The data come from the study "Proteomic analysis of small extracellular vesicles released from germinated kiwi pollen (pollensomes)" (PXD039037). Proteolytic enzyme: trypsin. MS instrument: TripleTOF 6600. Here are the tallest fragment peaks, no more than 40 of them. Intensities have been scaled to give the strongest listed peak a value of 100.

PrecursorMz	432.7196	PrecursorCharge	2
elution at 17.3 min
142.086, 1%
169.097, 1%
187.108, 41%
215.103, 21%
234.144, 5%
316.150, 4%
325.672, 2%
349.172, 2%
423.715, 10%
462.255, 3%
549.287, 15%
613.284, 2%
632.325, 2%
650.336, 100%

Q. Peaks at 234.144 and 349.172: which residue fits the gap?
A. Difference 115.028, in line with aspartate (D) (residue mass 115.027).

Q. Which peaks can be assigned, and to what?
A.
* 234.144 = y2
* 349.172 = y3
* 462.255 = y4
* 549.287 = y5
* 650.336 = y6
* 325.672 = y6^2+
* 215.103 = b2
* 316.150 = b3
* 632.325 = y6-18
* 613.284 = b6-18
* 187.108 = a2
* 423.715 = precursor-18^2+

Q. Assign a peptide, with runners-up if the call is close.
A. DVTSLDSK
Confidence in the match: 99%
Lower-ranked matches: none

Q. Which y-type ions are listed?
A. y2, y3, y4, y5 and y6.

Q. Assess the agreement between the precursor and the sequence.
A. The computed m/z is 432.7191; the error is therefore +1.2 ppm.

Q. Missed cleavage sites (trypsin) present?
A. No missed sites.